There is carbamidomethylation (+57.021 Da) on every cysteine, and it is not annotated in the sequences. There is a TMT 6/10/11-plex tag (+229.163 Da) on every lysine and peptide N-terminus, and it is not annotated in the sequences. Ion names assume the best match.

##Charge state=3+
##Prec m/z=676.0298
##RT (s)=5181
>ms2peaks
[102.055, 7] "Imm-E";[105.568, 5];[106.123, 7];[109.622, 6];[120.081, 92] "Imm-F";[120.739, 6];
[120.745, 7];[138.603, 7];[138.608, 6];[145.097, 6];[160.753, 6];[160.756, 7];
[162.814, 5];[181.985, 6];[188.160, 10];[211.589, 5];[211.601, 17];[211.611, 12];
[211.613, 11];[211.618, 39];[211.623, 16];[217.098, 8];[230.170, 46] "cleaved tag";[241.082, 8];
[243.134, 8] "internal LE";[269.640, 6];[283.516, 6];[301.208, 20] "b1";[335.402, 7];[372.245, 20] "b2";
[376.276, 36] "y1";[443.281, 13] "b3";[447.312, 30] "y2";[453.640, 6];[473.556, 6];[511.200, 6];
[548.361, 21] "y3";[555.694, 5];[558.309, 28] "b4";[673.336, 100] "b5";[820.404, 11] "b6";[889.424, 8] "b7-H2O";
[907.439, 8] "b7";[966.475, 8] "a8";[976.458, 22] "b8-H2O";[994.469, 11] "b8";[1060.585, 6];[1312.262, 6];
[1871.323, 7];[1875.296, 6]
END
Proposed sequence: AAADDFSSLLEETAK, firm, 99%
Taxon: Drosophila melanogaster
Measured neutral mass: 2025.068 Da
Specificity: one end was not made by the enzyme

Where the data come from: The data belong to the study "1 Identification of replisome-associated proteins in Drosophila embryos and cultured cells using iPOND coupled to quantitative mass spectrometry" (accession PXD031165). The biological material was derived from Drosophila melanogaster. Sample conditions: material: whole embryos; time: 3-5 h after egg laying (post-MZT); extract: iPOND streptavidin pull-down of EdU-labelled nascent chromatin; multiplexed conditions: EdU pulse and thymidine chase replicates. The digestion used trypsin. Dissociation method: HCD.